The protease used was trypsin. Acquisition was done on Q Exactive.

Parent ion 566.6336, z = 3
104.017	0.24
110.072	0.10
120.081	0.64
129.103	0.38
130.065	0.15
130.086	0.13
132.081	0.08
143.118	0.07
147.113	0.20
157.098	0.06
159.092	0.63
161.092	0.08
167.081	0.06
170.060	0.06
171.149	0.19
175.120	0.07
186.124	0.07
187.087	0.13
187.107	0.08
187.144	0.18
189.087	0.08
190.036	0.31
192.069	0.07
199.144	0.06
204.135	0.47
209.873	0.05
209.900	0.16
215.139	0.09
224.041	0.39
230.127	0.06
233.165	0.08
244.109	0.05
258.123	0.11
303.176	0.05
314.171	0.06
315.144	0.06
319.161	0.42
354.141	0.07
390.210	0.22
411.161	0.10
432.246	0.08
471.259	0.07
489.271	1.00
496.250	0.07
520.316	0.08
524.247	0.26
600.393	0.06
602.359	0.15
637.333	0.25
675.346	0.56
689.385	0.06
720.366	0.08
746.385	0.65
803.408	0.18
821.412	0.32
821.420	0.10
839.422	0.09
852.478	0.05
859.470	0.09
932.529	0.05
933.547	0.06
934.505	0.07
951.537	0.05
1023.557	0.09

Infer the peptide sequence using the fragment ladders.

The 3+ precursor at m/z 566.6336 corresponds to a neutral mass of 1696.879 Da.

y series, C-terminal end first, starting from the mass of water plus a proton (19.018):
y1 147.113: +128.095 = K
y2 204.135: +57.022 = G
y3 319.161: +115.026 = D
y4 432.246: +113.085 = L/I
y5 489.271: +57.025 = G
y6 675.346: +186.075 = W
y7 746.385: +71.039 = A
y8 859.470: +113.085 = L/I
The gap from the last y ion to the whole peptide (MH+) is 838.42, which corresponds to unidentified residues

b-ion series, N-terminus onward, starting at 1.007 (a proton):
b? 354.141: +353.134 = unidentified residues
b? 411.161: +57.020 = G
b? 524.247: +113.086 = L/I
b? 637.333: +113.086 = L/I
b? 839.422: +202.089 = a gap that may be A + M, or C + V, or T + T (this step gives no order)
b? 1023.557: +184.135 = a gap that may be A + L/I (this step gives no order)

These steps get as far as [353.134 Da]GLL[202.089 Da]LAWGLDGK, leaving the gaps open. Each L may be isoleucine.

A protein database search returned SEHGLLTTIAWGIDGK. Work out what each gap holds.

SEH weighs 353.134, for the gap of 353.134.
TT weighs 202.095, for the gap of 202.089.
The peptide's calculated mass is 1696.878 Da.

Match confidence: 99%
Labelled peaks:
- 110.072: imm(H)
- 129.103: y1-H2O
- 130.086: y1-NH3
- 147.113: y1
- 159.092: imm(W)
- 186.124: y2-H2O
- 187.107: y2-NH3
- 187.144: int. LT-CO
- 189.087: a2
- 204.135: y2
- 215.139: int. LT
- 230.127: int. AW-CO
- 244.109: int. WG
- 258.123: int. AW
- 315.144: int. AWG
- 319.161: y3
- 354.141: b3
- 411.161: b4
- 432.246: y4
- 471.259: y5-H2O
- 489.271: y5
- 496.250: a5
- 524.247: b5
- 637.333: b6
- 675.346: y6
- 720.366: b7-H2O
- 746.385: y7
- 821.412: b8-H2O
- 839.422: b8
- 859.470: y8
- 934.505: b9-H2O
- 1023.557: b10